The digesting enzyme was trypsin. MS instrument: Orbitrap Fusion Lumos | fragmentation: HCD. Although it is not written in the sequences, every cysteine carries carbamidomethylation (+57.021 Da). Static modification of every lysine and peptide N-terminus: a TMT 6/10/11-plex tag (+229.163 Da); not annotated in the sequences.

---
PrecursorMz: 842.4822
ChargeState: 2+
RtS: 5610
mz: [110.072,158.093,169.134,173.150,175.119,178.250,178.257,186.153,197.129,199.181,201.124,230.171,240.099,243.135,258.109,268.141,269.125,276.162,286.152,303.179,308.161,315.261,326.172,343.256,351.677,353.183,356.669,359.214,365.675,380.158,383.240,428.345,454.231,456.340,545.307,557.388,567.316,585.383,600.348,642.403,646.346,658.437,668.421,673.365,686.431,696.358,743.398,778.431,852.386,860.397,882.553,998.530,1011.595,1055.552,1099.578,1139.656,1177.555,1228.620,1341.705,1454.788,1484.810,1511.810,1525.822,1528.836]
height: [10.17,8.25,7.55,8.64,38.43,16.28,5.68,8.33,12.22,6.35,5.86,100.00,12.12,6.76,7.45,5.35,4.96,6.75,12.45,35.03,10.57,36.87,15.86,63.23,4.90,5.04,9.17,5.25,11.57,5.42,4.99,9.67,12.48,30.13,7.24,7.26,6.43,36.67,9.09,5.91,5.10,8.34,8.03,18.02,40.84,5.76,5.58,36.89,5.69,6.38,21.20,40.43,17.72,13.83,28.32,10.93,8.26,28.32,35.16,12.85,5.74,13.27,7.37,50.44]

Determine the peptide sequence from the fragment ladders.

Given a precursor m/z of 842.4822 and a charge of 2+, the neutral mass equals 1682.950 Da.

Stepping through the y ions from the C-terminus, beginning from water plus a proton (19.018):
y1 175.119: +156.101 = R
y2 303.179: +128.060 = Q
y4 545.307: +242.128 = possibly E + L/I (order not shown)
y5 673.365: +128.058 = Q
y 998.530: +325.165 = a stretch that the mass alone does not identify
y 1099.578: +101.048 = T
y 1228.620: +129.042 = E
y 1341.705: +113.085 = L/I
Last y -> MH+ (whole peptide): 342.25 = L/I with the terminal +229.16

b ions read from the N-terminal end; the starting point is a proton (1.007):
b1 343.256: +342.249 = L/I with the terminal +229.16
b2 456.340: +113.084 = L/I
b3 585.383: +129.043 = E
b4 686.431: +101.048 = T
b6 882.553: +196.122 = possibly P + V (order not shown)
b7 1011.595: +129.042 = E
b8 1139.656: +128.061 = Q

Together the steps give LLET{196.122}EQ{242.128}QR, with each open stretch written as its mass. Read L as L or I.

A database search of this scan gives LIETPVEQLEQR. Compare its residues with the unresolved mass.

196.122 Da is PV, whose residues add up to 196.121.
242.128 Da is LE, whose residues add up to 242.127.
Its calculated mass is 1682.941 Da, and the precursor gives 1682.950.

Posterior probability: 0.99
Fragment matches: y1 at 175.119, y2 at 303.179, y4 at 545.307, y5 at 673.365, y8 at 998.530, y9 at 1099.578, y10 at 1228.620, y11 at 1341.705, b1 at 343.256, b2 at 456.340, b3 at 585.383, b4 at 686.431, b6 at 882.553, b7 at 1011.595, b8 at 1139.656, y1-NH3 at 158.093, y2-NH3 at 286.152, b4-H2O at 668.421, a1 at 315.261, a2 at 428.345, a3 at 557.388, a4 at 658.437, int. PV-CO at 169.134, int. PV at 197.129, int. EQ-H2O at 240.099, int. IE at 243.135, int. EQ at 258.109, int. PVE-H2O at 308.161, int. PVE at 326.172, int. PVEQ at 454.231, int. PVEQL at 567.316, int. PVEQLE at 696.358, whole tag at 230.171